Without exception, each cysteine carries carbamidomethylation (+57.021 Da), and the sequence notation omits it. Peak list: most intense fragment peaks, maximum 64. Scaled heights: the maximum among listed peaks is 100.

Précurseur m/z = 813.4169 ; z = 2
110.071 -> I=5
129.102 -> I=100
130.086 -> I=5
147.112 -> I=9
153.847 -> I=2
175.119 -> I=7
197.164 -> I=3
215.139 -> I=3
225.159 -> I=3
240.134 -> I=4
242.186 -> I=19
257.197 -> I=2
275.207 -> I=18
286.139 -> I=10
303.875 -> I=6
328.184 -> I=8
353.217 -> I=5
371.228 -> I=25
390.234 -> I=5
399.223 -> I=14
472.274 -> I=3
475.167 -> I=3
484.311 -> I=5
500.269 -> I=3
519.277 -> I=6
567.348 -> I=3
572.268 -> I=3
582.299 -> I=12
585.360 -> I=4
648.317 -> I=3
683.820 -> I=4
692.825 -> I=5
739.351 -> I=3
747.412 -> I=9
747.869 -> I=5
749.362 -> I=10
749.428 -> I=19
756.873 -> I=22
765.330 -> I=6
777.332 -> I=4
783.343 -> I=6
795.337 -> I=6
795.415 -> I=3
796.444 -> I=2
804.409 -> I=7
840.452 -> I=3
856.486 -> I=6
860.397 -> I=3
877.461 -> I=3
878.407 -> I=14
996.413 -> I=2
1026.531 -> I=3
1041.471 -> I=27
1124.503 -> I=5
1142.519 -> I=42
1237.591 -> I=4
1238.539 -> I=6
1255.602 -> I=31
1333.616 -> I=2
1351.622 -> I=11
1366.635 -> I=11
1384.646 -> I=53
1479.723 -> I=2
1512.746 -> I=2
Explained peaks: y1-18 at 129.102, y1-17 at 130.086, y1 at 147.112, internal-LT at 215.139, b2-17 at 225.159, b2 at 242.186, y2-18 at 257.197, y2 at 275.207, b3-18 at 353.217, b3 at 371.228, y3 at 390.234, internal-KELT at 472.274, internal-TEED at 475.167, b4 at 484.311, y4 at 519.277, b5-18 at 567.348, b5 at 585.360, y5 at 648.317, y11-18^2 at 683.820, y11^2 at 692.825, y12-18^2 at 747.869, y6 at 749.362, y12^2 at 756.873, p-18^2 at 804.409, y7-18 at 860.397, b7 at 877.461, y7 at 878.407, y8 at 1041.471, y9-18 at 1124.503, y9 at 1142.519, y10-18 at 1237.591, y10 at 1255.602, b11-18 at 1333.616, b11 at 1351.622, y11-18 at 1366.635, y11 at 1384.646, b12 at 1479.723, y12 at 1512.746
Rank 1: IKELTYQ[Deamidated]TEEDKK [99%]
PTMs: deamidation on Q7; Mass error: -0.2 ppm; Protein match: Myosin-6 (MYH6, P13533); Residues: 1849-1861; Protein's organism: Homo sapiens; Measured neutral mass: 1624.819 Da; Residues the ladder does not order: none

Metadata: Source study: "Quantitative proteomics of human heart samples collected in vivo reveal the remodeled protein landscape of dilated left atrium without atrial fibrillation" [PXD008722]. The sample derives from Homo sapiens. Experimental condition: material: right atrium biopsy; clinical group: mitral valve regurgitation; fraction: 2. Proteins were digested with trypsin. Fragment spectra were generated by HCD and measured on Q Exactive.